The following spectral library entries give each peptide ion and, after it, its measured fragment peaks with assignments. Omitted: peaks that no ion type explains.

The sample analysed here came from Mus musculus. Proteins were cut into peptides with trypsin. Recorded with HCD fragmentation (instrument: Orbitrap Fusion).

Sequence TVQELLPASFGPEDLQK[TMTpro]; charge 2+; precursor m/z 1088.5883
1493.8049 100 [y11+i],
451.3216 95 [y1],
458.2265 77 [b4],
371.1936 70 [QEL internal],
1492.7997 60 [y11],
1090.6053 58 [y7],
329.1832 53 [b3],
1033.5903 51 [y6],
692.4651 45 [y3],
553.3013 41 [b5-18],
579.3801 40 [y2],
305.2154 35 [intact tag],
201.1239 29 [b2],
173.1285 27 [a2],
1325.7045 25 [y9+i],
1324.7084 23 [y9],
256.1297 21 [PAS internal],
440.2161 19 [b4-18],
101.0712 19 [imm. Q],
357.1773 18 [VQE internal],
807.4944 16 [y4]
Probability correct: 99%

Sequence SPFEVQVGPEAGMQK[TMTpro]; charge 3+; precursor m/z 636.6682
451.3219 100 [y1],
305.2154 35 [intact tag],
579.3802 30 [y2],
562.3543 26 [y2-17],
104.0531 17 [imm. M],
281.6809 16 [y2-17(2+)],
560.2731 15 [b5],
688.3314 15 [b6],
461.2048 13 [b4],
102.0553 12 [imm. E],
284.1251 11 [GPE internal],
767.4449 11 [y4],
844.4247 10 [b8],
101.0712 10 [imm. Q],
374.1734 10 [PFE internal],
120.0811 9 [imm. F],
710.4224 7 [y3],
787.4028 7 [b7],
226.1642 6 [y1(2+)],
185.0921 6 [b2],
355.1619 6 [GPEA internal],
473.2414 6 [PFEV internal],
561.3712 6 [y2-18]
Probability correct: 99%